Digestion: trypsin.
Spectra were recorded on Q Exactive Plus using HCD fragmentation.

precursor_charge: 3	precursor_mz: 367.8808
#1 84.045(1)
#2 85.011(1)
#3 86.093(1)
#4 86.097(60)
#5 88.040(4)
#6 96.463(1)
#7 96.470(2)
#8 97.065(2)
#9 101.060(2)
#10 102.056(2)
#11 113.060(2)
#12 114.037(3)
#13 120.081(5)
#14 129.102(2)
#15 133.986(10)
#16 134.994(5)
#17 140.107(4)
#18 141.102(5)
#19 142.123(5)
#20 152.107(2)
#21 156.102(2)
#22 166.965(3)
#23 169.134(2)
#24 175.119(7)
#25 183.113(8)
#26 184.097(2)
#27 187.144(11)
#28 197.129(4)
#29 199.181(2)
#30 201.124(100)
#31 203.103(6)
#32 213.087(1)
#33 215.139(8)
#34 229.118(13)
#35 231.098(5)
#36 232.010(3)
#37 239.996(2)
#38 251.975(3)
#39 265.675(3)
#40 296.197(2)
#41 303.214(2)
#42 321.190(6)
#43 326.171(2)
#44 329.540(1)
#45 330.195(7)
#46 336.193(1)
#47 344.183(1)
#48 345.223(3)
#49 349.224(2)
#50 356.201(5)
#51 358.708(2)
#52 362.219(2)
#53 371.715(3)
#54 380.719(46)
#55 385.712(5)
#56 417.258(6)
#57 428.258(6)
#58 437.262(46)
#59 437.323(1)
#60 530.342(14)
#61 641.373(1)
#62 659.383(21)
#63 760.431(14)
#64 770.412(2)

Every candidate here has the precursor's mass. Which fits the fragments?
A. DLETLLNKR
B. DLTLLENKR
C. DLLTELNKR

Choice C, DLLTELNKR. Matched b and y ions: 7 for A, 7 for B and 11 for C.

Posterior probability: 0.99
Ion assignments: 175.119 = y1, 303.214 = y2, 417.258 = y3, 530.342 = y4, 265.675 = y4^2, 659.383 = y5, 330.195 = y5^2, 760.431 = y6, 380.719 = y6^2, 437.262 = y7^2, 329.540 = y8^3, 229.118 = b2, 641.373 = y5-H2O, 321.190 = y5-H2O^2, 371.715 = y6-H2O^2, 428.258 = y7-H2O^2, 88.040 = a1, 201.124 = a2, 187.144 = internal LT-CO, 197.129 = internal LT-H2O, 203.103 = internal TE-CO, 213.087 = internal TE-H2O, 215.139 = internal LT, 231.098 = internal TE, 326.171 = internal LTE-H2O, 344.183 = internal LTE, 84.045 = Imm-E-H2O, 86.097 = Imm-L/I, 102.056 = Imm-E